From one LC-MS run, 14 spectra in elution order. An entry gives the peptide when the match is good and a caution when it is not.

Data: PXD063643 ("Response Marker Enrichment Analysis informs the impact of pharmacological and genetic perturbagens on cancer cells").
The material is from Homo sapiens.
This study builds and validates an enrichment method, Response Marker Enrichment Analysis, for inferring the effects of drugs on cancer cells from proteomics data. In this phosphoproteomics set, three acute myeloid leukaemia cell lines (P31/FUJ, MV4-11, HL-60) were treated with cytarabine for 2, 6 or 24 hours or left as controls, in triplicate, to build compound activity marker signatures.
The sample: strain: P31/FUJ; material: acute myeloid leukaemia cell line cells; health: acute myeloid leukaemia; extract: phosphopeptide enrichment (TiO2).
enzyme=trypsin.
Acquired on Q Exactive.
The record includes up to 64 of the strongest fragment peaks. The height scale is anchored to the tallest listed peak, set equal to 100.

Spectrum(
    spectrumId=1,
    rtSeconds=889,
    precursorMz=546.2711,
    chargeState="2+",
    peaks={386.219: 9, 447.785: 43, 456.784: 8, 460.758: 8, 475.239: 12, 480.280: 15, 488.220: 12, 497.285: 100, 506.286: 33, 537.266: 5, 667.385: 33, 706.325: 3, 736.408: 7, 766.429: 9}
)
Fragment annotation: [(386.219, "y4"), (667.385, "y7"), (706.325, "b6"), (736.408, "y8-H3PO4"), (497.285, "p-H3PO4(2+)"), (537.266, "p-H2O(2+)")]
Potential peptides:
#1 TRS[+79.9663]PALPGGR [0.85]
#2 other [0.15]
Modifications: phosphorylation on S3; Explained intensity: 53%; Taxon: Homo sapiens; Residues whose order the peaks leave open: T1-S3, P4-L6, P7-R10

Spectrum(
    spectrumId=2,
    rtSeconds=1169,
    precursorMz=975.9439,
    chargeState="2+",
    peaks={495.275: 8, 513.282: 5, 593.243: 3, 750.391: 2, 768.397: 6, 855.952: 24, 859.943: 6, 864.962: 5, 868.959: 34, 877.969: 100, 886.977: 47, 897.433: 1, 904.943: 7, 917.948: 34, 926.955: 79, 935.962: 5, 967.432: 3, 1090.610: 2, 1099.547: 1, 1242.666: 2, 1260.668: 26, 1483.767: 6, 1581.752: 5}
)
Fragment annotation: [(593.243, "y5"), (768.397, "b8"), (1090.610, "b11"), (495.275, "y5-H3PO4"), (750.391, "b8-H2O"), (1260.668, "b13-H3PO4"), (1581.752, "b16-H3PO4"), (926.955, "p-H3PO4(2+)"), (967.432, "p-NH3(2+)")]
Potential peptides:
#1 AGLGSPERPPKTS[+79.9663]PGS[+79.9663]PR [0.55]
#2 other [0.45]

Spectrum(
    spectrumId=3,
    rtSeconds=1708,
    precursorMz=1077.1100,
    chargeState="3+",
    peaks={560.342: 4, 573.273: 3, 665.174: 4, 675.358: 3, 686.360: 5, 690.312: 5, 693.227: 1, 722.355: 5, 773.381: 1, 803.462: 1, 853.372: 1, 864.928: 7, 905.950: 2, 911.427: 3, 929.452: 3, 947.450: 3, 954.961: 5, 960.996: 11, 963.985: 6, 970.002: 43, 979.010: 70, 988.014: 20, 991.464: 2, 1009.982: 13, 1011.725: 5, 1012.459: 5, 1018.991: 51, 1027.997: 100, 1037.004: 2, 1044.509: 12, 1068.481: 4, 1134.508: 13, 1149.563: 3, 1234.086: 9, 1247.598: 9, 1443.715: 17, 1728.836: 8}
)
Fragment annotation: [(690.312, "y6"), (1134.508, "y11"), (1247.598, "y12"), (1443.715, "y14"), (722.355, "y14(2+)"), (1728.836, "y17"), (864.928, "y17(2+)"), (1234.086, "y26(2+)"), (665.174, "b6-H3PO4")]
Potential peptides:
#1 S[+79.9663]HM[+15.9949]SGS[+79.9663]PGPGGSNTAPSTPVIGGSDKPGMEEK [0.25]
#2 SHM[+15.9949]S[+79.9663]GS[+79.9663]PGPGGSNTAPSTPVIGGSDKPGMEEK [0.20]
#3 S[+79.9663]HM[+15.9949]S[+79.9663]GSPGPGGSNTAPSTPVIGGSDKPGMEEK [0.05]
#4 other [0.50]

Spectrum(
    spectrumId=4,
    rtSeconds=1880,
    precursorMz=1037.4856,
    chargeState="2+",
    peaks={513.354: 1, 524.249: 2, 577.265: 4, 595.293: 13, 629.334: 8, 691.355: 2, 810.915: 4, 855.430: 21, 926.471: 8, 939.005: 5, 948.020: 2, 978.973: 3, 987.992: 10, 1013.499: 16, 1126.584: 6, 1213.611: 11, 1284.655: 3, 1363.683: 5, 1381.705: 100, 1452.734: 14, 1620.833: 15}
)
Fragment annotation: [(629.334, "y6"), (855.430, "y8"), (926.471, "y9"), (1013.499, "y10"), (1126.584, "y11"), (1213.611, "y12"), (1284.655, "y13"), (1381.705, "y14"), (691.355, "y14(2+)"), (1452.734, "y15"), (1620.833, "y17"), (810.915, "y17(2+)"), (1363.683, "y14-H2O"), (524.249, "b6-H3PO4")]
Potential peptides:
#1 AQSS[+79.9663]PAAPASLSAPEPASQAR [0.80]
#2 AQS[+79.9663]SPAAPASLSAPEPASQAR [0.15]
Taxon: Homo sapiens

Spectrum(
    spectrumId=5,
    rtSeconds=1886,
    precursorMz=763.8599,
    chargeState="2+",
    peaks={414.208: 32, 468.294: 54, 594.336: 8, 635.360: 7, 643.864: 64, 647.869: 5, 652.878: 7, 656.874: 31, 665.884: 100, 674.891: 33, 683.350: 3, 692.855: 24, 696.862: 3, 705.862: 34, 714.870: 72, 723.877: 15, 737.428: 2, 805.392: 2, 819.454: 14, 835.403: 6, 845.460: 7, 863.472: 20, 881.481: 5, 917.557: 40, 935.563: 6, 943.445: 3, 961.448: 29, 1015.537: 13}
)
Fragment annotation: [(468.294, "y4"), (805.392, "y7"), (1015.537, "y9"), (835.403, "b7"), (594.336, "y6-H3PO4"), (917.557, "y9-H3PO4"), (414.208, "b4-H3PO4"), (737.428, "b7-H3PO4"), (961.448, "b9-H3PO4"), (714.870, "p-H3PO4(2+)")]
Potential peptides:
#1 RSTS[+79.9663]PIIGS[+79.9663]PPVR [0.85]
#2 RS[+79.9663]TSPIIGS[+79.9663]PPVR [0.05]
Modifications: phosphorylation on S4 and phosphorylation on S9; Explained intensity: 40%; Taxon: Homo sapiens; Residues whose order the peaks leave open: R1-S4, P5-I6, G8-S9, P10-R13

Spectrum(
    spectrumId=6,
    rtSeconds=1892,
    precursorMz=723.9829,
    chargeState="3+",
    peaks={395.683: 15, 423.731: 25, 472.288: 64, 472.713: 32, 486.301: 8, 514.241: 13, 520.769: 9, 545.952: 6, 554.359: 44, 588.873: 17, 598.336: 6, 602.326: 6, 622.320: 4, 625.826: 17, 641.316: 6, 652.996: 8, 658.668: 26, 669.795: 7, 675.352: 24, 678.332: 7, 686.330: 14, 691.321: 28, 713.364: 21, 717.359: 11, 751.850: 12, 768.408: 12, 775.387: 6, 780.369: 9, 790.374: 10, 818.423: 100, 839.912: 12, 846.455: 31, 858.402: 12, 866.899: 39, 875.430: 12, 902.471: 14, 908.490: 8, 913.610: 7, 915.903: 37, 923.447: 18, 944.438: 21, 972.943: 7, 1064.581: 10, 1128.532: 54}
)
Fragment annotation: [(472.288, "y4"), (790.374, "y6"), (395.683, "y6(2+)"), (944.438, "y8"), (472.713, "y8(2+)"), (602.326, "b5"), (717.359, "b6"), (846.455, "y8-H3PO4"), (423.731, "y8-H3PO4(2+)"), (915.903, "y16-H3PO4(2+)"), (514.241, "b9-H2O(2+)"), (1128.532, "b10-H3PO4"), (691.321, "p-H3PO4(3+)")]
Potential peptides:
#1 KLSSWDQAET[+79.9663]PGHT[+79.9663]PSLR [0.90]
Modifications: phosphorylation on T10 and phosphorylation on T14; Explained intensity: 41%; Taxon: Homo sapiens; Residues whose order the peaks leave open: K1-W5, Q7-T10, P11-G12, H13-T14, P15-R18

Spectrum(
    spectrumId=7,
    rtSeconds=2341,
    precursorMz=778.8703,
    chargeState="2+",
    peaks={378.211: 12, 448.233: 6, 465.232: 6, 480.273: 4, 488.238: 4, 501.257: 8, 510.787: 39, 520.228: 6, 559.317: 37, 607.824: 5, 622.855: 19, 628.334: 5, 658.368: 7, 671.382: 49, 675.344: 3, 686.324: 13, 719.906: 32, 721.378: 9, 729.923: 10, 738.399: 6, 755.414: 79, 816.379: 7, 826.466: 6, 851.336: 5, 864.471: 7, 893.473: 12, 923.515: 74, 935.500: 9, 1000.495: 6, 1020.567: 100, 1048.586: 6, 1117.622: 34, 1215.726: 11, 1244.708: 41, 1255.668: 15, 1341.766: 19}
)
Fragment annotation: [(448.233, "y3"), (658.368, "y5"), (755.414, "y6"), (826.466, "y7"), (923.515, "y8"), (1020.567, "y9"), (510.787, "y9(2+)"), (1117.622, "y10"), (559.317, "y10(2+)"), (686.324, "y12(2+)"), (738.399, "y6-NH3")]
Potential peptides:
#1 GQSS[+79.9663]PPPAPPIC[+57.0215]LR [0.80]
#2 GQS[+79.9663]SPPPAPPIC[+57.0215]LR [0.20]
Taxon: Homo sapiens

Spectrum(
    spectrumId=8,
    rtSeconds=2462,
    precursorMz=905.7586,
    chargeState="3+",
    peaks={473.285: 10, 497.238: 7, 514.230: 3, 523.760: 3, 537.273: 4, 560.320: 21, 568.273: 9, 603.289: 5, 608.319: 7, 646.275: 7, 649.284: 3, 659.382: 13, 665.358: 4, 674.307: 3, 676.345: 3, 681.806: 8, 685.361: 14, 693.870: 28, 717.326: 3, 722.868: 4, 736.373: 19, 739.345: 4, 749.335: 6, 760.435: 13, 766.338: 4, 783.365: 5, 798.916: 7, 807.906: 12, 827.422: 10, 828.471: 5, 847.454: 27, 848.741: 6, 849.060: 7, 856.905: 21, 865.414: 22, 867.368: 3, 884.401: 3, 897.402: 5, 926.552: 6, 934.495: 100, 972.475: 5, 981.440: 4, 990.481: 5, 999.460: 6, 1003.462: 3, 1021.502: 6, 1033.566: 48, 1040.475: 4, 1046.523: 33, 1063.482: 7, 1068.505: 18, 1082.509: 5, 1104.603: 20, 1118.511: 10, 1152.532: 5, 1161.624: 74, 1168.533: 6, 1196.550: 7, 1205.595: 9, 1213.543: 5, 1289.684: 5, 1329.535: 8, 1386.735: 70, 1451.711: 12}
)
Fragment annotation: [(473.285, "y4"), (560.320, "y5"), (659.382, "y6"), (760.435, "y7"), (847.454, "y8"), (934.495, "y9"), (1033.566, "y10"), (1104.603, "y11"), (1161.624, "y12"), (1289.684, "y13"), (1386.735, "y14"), (693.870, "y14(2+)"), (1329.535, "b13"), (685.361, "y14-NH3(2+)")]
Potential peptides:
#1 S[+79.9663]SSLSAANTSQTNPQGAVSSTVSGLQR [0.30]
#2 SSSLS[+79.9663]AANTSQTNPQGAVSSTVSGLQR [0.25]
#3 SSS[+79.9663]LSAANTSQTNPQGAVSSTVSGLQR [0.15]
#4 SS[+79.9663]SLSAANTSQTNPQGAVSSTVSGLQR [0.10]
#5 other [0.20]

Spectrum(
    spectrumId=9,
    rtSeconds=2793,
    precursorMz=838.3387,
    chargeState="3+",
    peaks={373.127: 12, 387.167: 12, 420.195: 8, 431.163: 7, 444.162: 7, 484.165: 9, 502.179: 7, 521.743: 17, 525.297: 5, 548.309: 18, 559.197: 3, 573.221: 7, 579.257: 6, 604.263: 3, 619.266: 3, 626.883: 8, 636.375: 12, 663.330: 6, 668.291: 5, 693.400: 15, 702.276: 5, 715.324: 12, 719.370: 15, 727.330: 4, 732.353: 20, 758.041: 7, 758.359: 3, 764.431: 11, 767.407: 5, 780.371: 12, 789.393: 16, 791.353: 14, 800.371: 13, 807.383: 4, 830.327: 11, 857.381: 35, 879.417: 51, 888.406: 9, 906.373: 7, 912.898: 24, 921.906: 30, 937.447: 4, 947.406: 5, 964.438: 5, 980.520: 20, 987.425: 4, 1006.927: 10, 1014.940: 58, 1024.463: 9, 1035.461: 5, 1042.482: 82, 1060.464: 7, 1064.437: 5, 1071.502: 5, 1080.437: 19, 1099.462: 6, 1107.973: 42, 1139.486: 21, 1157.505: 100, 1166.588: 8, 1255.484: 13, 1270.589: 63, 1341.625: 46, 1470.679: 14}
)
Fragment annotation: [(548.309, "y5"), (663.330, "y6"), (830.327, "y7"), (1255.484, "y10"), (906.373, "y15(2+)"), (573.221, "b5"), (702.276, "b6"), (732.353, "y7-H3PO4"), (879.417, "y8-H3PO4"), (1042.482, "y9-H3PO4"), (521.743, "y9-H3PO4(2+)"), (1157.505, "y10-H3PO4"), (579.257, "y10-H3PO4(2+)"), (1270.589, "y11-H3PO4"), (1341.625, "y12-H3PO4"), (1470.679, "y13-H3PO4"), (857.381, "y15-H3PO4(2+)"), (921.906, "y16-H3PO4(2+)"), (1014.940, "y17-H3PO4(2+)"), (1107.973, "y19-H3PO4(2+)"), (502.179, "int(EDQE)")]
Potential peptides:
#1 AEGEWEDQEALDYFS[+79.9663]DKESGK [0.98]
Modifications: phosphorylation on S15; Explained intensity: 62%; Taxon: Homo sapiens; Residues whose order the peaks leave open: A1-W5, D7-L11, D12-F14, K17-K21

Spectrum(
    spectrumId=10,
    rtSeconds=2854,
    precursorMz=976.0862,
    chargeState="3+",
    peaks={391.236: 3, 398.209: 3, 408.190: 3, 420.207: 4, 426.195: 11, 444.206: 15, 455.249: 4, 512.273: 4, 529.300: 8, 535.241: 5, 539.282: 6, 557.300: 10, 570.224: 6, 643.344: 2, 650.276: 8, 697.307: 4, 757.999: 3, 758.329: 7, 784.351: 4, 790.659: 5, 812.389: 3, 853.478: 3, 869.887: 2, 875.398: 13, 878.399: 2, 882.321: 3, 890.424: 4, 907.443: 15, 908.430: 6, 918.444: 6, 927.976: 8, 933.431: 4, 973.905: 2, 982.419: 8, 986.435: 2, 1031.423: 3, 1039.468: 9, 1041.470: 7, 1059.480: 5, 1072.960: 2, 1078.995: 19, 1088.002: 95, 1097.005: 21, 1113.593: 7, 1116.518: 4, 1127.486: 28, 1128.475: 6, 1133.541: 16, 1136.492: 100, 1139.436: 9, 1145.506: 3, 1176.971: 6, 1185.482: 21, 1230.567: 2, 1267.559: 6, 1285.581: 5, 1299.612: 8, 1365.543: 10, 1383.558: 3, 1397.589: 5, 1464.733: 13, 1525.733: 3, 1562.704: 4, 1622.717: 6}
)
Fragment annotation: [(420.207, "y4"), (697.307, "y6"), (907.443, "y8"), (1133.541, "y10"), (1397.589, "y12"), (1185.482, "y20(2+)"), (444.206, "b5"), (890.424, "y8-NH3"), (1116.518, "y10-NH3"), (1299.612, "y12-H3PO4"), (1622.717, "y14-H3PO4"), (982.419, "y17-H3PO4(2+)"), (1136.492, "y20-H3PO4(2+)"), (1176.971, "y20-NH3(2+)"), (426.195, "b5-H2O"), (539.282, "b6-H2O"), (650.276, "int(PPNPED)")]
Potential peptides:
#1 TGDLGIPPNPEDRS[+79.9663]PS[+79.9663]PEPIYNSEGK [0.90]
Modifications: phosphorylation on S14 and phosphorylation on S16; Explained intensity: 39%; Taxon: Homo sapiens; Residues whose order the peaks leave open: T1-G5, P7-S14, P15-S16, P17-E18, P19-I20, Y21-N22, S23-K26

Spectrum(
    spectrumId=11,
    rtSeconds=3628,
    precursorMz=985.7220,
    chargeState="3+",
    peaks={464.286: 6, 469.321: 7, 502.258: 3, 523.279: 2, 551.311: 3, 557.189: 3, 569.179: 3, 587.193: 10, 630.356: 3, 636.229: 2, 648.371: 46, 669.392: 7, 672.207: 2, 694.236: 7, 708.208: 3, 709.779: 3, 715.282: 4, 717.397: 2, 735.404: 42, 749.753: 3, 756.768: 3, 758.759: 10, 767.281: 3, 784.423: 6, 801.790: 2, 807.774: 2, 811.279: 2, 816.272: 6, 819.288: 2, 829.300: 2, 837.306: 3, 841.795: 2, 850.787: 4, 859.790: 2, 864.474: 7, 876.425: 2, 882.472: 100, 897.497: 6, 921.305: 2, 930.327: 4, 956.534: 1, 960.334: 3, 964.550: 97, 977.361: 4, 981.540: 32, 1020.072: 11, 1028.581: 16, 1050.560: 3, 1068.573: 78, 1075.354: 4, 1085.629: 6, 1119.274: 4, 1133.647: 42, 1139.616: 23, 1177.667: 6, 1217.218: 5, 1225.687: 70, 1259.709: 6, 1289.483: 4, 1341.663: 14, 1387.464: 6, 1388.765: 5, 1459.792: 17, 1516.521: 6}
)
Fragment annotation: [(464.286, "y4"), (648.371, "y6"), (735.404, "y7"), (882.472, "y8"), (981.540, "y9"), (1068.573, "y10"), (1139.616, "y11"), (1341.663, "y13"), (960.334, "b8"), (1075.354, "b9"), (630.356, "y6-H2O"), (717.397, "y7-H2O"), (1050.560, "y10-H2O"), (587.193, "b6-H3PO4"), (715.282, "b7-H3PO4"), (1387.464, "b12-H3PO4"), (694.236, "b12-H3PO4(2+)"), (1516.521, "b13-H3PO4"), (758.759, "b13-H3PO4(2+)"), (816.272, "b14-H3PO4(2+)"), (859.790, "b15-H3PO4(2+)")]
Potential peptides:
#1 S[+79.9663]EDDSAKFDS[+79.9663]NEEDSASVFSPSFGLK [0.65]
#2 SEDDS[+79.9663]AKFDS[+79.9663]NEEDSASVFSPSFGLK [0.35]
Taxon: Homo sapiens

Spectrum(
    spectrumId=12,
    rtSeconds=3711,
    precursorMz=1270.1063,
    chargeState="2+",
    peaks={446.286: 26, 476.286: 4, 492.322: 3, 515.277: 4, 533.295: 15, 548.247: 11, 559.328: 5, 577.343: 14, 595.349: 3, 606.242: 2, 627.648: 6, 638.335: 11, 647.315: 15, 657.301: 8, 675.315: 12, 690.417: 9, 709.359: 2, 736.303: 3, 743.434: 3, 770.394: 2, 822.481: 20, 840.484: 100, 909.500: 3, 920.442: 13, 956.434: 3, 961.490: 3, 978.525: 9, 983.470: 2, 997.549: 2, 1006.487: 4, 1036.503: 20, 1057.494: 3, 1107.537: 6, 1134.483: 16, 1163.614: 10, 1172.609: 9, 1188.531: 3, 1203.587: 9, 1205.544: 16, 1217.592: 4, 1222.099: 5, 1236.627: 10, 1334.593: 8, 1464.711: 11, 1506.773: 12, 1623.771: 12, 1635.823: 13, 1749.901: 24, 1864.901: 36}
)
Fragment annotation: [(533.295, "y5"), (743.434, "y7"), (840.484, "y8"), (1464.711, "y13"), (1864.901, "y17"), (675.315, "b6"), (822.481, "y8-H2O"), (909.500, "y9-H3PO4"), (1205.544, "y11-NH3"), (1334.593, "y12-NH3"), (577.343, "b6-H3PO4"), (657.301, "b6-H2O"), (690.417, "b7-H3PO4"), (770.394, "b7-H2O"), (1057.494, "b10-H2O"), (647.315, "a6")]
Potential peptides:
#1 TPS[+79.9663]PLVLEGTIEQSS[+79.9663]PPLSPTTK [0.60]
#2 T[+79.9663]PSPLVLEGTIEQSS[+79.9663]PPLSPTTK [0.20]
#3 TPS[+79.9663]PLVLEGTIEQS[+79.9663]SPPLSPTTK [0.05]
#4 other [0.15]
Taxon: Homo sapiens

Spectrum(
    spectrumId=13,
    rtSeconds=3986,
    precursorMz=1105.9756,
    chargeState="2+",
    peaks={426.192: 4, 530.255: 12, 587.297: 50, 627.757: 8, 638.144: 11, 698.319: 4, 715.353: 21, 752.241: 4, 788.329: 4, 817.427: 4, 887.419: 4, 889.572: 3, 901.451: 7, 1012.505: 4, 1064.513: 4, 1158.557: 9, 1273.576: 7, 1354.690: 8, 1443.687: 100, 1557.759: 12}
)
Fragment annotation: [(587.297, "y4"), (715.353, "y5"), (901.451, "y7"), (1158.557, "y9"), (1273.576, "y10"), (1443.687, "y12"), (698.319, "y5-NH3")]
Potential peptides:
#1 C[+57.0215]ST[+79.9663]PELGLDEQSVQPWER [0.65]
#2 C[+57.0215]S[+79.9663]TPELGLDEQSVQPWER [0.25]
Taxon: Homo sapiens

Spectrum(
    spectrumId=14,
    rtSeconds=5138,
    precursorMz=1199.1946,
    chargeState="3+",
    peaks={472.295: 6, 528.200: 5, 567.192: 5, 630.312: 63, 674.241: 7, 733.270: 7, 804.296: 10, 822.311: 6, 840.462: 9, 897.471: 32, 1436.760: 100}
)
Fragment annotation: [(630.312, "y6"), (840.462, "y8"), (897.471, "y9"), (1436.760, "y14")]
Potential peptides:
#1 C[+57.0215]GEAS[+79.9663]PPSAAC[+57.0215]GS[+79.9663]PASQLVATPSLELGPIPAGEEK [0.15]
#2 C[+57.0215]GEAS[+79.9663]PPSAAC[+57.0215]GSPASQLVAT[+79.9663]PSLELGPIPAGEEK [0.10]
#3 C[+57.0215]GEASPPSAAC[+57.0215]GS[+79.9663]PASQLVAT[+79.9663]PSLELGPIPAGEEK [0.10]
#4 other [0.65]